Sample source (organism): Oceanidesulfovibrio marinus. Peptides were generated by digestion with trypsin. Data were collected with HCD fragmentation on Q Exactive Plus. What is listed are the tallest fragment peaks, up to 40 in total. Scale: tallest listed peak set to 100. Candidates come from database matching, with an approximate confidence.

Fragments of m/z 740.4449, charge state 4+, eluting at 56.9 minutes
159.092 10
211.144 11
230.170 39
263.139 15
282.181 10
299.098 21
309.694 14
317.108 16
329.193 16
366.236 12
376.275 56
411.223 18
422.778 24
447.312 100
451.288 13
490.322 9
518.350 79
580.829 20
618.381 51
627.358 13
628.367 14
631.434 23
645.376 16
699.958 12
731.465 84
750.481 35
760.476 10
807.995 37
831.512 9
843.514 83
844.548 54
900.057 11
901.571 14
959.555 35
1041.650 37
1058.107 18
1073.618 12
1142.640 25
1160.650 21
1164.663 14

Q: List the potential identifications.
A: [+229.1629]-IFQIIGGDSIADTK[+229.1629]PLAELAAK[+229.1629]
Conf.: near certain, 99%
Not ruled out: none

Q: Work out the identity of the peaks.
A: 376.28 (y1); 447.31 (y2); 518.35 (y3); 631.43 (y4); 760.48 (y5); 831.51 (y6); 1041.65 (y8); 699.96 (y9^2); 750.48 (y10^2); 808.00 (y11^2); 843.51 (y12^2); 900.06 (y13^2); 1058.11 (y17^2); 490.32 (b2); 618.38 (b3); 731.47 (b4); 844.55 (b5); 901.57 (b6); 1073.62 (b8); 1160.65 (b9); 959.56 (b14^2); 1164.66 (b18^2); 1142.64 (b9-H2O); 211.14 (PL internal); 282.18 (PLA internal); 317.11 (GGDS internal); 411.22 (PLAE internal); 645.38 (ADTK[+229.1629] internal); 230.17 (tag ion)

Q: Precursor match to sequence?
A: Calculation gives m/z 740.4425, hence an error of +3.2 ppm.